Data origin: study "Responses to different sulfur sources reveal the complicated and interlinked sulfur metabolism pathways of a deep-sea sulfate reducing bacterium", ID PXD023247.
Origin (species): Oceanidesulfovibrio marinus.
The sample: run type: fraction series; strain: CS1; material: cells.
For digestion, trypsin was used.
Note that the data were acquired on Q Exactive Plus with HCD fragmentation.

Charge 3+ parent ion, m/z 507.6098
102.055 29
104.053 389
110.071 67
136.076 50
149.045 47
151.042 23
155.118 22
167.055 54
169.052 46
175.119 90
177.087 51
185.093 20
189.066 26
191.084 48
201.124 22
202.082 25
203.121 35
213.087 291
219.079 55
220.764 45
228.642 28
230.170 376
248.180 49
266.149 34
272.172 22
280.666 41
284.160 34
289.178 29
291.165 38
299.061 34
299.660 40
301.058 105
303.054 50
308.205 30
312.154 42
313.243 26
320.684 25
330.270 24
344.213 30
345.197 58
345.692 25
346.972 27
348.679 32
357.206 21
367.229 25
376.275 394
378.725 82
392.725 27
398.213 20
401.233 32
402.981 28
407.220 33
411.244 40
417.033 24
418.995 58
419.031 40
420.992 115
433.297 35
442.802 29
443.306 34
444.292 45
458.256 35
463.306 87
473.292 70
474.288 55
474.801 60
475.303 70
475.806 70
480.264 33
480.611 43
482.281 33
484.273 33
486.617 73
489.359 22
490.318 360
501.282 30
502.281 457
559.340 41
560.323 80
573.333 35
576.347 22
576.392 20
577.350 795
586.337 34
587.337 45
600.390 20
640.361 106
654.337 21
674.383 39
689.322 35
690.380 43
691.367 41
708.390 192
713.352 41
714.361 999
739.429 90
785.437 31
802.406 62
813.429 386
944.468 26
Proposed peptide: [TMT6plex]-NGTPDVMSNK[TMT6plex] 99%
Mods: a TMT 6/10/11-plex tag on the N-terminus and a TMT 6/10/11-plex tag on K10 | Molecular formula: C58[13C]8H111N15[15N]2O21S | Monoisotopic mass: 1519.8070 Da | Precursor mass error: +0.4 ppm | Explained intensity: 64% | Precursor neutral mass: 1519.808 Da | Residues the ladder does not order: P4-D5
Annotated peaks:
immonium M 104.05
internal PD-CO 185.09
internal MS-CO 191.08
internal SN 202.08
internal PD 213.09
internal MS 219.08
tag ion 230.17
y3-NH3++ 280.67
y3++ 289.18
internal PDV 312.15
b1 344.21
y4-H2O++ 345.69
y1 376.28
b2 401.23
y2-NH3 473.29
a3 474.29
b3-H2O 484.27
y2 490.32
b3 502.28
y3-H2O 559.34
y3-NH3 560.32
y3 577.35
y4-H2O 690.38
y4-NH3 691.37
y4 708.39
b5 714.36
a6 785.44
b6 813.43
b7 944.47